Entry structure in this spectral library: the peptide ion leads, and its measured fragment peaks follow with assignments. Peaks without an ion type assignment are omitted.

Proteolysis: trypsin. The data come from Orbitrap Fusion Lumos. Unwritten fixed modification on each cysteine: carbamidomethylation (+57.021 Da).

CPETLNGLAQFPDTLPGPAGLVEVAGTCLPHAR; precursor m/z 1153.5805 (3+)
120.080 : 10.7 "F immonium", 133.043 : 4.0 "a1", 155.080 : 7.8 "int PG", 175.118 : 10.2 "y1", 213.086 : 15.2 "int PD", 226.119 : 5.5 "int GPA", 227.101 : 6.8 "int PE", 246.155 : 5.5 "y2", 296.125 : 36.7 "int PDT-H2O", 314.135 : 28.6 "int PDT",
323.170 : 17.1 "int PGPA", 387.131 : 13.4 "b3", 438.271 : 6.3 "int PAGLV", 463.238 : 6.2 "y4-NH3", 480.267 : 45.4 "y4", 488.182 : 10.3 "b4", 493.277 : 34.0 "int PGPAGL", 583.252 : 6.8 "b5-H2O", 753.376 : 11.2 "y6", 772.328 : 6.3 "b7",
854.426 : 8.5 "y7", 867.415 : 6.3 "b8-H2O", 885.410 : 10.5 "b8", 892.963 : 11.2 "y18-NH3^2", 911.450 : 75.3 "y8", 956.454 : 10.3 "b9", 957.451 : 10.4 "b9+i", 982.483 : 72.7 "y9", 1081.548 : 43.9 "y10", 1084.500 : 11.8 "b10",
1210.590 : 42.0 "y11", 1214.549 : 11.5 "b11-NH3", 1231.574 : 19.2 "b11", 1309.674 : 51.2 "y12", 1479.782 : 14.7 "y14", 1801.936 : 100.0 "y18"
Estimated confidence: 0.99

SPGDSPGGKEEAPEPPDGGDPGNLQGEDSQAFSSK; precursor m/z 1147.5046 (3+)
129.102 : 8.3 "y1-H2O", 147.112 : 7.7 "y1", 155.081 : 5.8 "int PG", 157.097 : 12.5 "a2", 185.092 : 8.7 "b2", 227.103 : 8.0 "int PE", 234.144 : 14.6 "y2", 242.113 : 7.4 "b3", 269.123 : 16.4 "int PGN", 270.107 : 13.9 "int PGD",
310.137 : 15.3 "int PPD", 321.176 : 33.2 "y3", 324.154 : 8.0 "int PEP", 339.130 : 7.0 "b4-H2O", 340.197 : 11.0 "int PGGK", 357.140 : 15.8 "b4", 382.210 : 10.7 "int PGNL", 426.162 : 7.3 "b5-H2O", 442.153 : 17.0 "int PDGGD", 444.170 : 13.5 "b5",
468.244 : 33.5 "y4", 539.209 : 100.0 "int PPDGGD", 539.285 : 20.0 "y5", 667.335 : 5.8 "y6", 754.369 : 30.9 "y7", 869.392 : 15.4 "y8", 894.397 : 5.7 "b10-H2O", 912.409 : 5.8 "b10", 998.440 : 8.8 "y9", 1041.456 : 17.8 "b11",
1055.460 : 57.6 "y10", 1094.471 : 6.2 "b12-H2O", 1112.481 : 44.9 "b12", 1166.501 : 30.4 "y11-NH3", 1184.516 : 8.2 "b25-H2O^2", 1296.605 : 15.2 "y12", 1320.564 : 11.9 "b14-H2O", 1338.576 : 58.5 "b14", 1547.693 : 6.1 "y15-NH3", 1564.720 : 82.9 "y15",
2084.920 : 11.9 "y21-H2O", 2102.921 : 81.1 "y21"
Estimated confidence: 0.99